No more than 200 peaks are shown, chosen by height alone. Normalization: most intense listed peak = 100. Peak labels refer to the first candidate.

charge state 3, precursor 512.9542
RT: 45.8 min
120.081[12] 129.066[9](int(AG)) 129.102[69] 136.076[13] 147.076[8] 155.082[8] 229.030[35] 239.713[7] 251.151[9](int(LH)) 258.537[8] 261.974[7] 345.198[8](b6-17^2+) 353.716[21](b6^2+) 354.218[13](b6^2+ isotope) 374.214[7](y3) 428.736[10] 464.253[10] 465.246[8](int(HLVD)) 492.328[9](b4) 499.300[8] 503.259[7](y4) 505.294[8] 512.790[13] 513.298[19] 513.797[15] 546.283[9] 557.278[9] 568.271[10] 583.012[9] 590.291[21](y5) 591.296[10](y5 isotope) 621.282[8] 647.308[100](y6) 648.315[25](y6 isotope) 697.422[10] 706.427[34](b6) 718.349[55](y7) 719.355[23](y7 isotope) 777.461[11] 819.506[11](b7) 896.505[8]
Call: KLHLVDLAGSERQA
Certainty: 99%
Mods: none; Chemical formula: C66H113N21O21; Monoisotopic mass: 1535.8420 Da; Mass error: -0.8 ppm; Cleavages seen: 7 of 13; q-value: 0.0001; Source protein: Kinesin-like protein KIF3A (KIF3A, Q9Y496); Protein's organism: Homo sapiens; Order not shown by the fragments: K1-L4, V5-D6, R12-A14

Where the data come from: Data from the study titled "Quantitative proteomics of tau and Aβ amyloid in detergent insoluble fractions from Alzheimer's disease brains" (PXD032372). Organism of origin: Homo sapiens. The sample: material: frontal cortex; clinical group: Alzheimer's disease. The enzyme used for digestion was Lys-N. Spectra from Orbitrap Eclipse, fragmentation method HCD.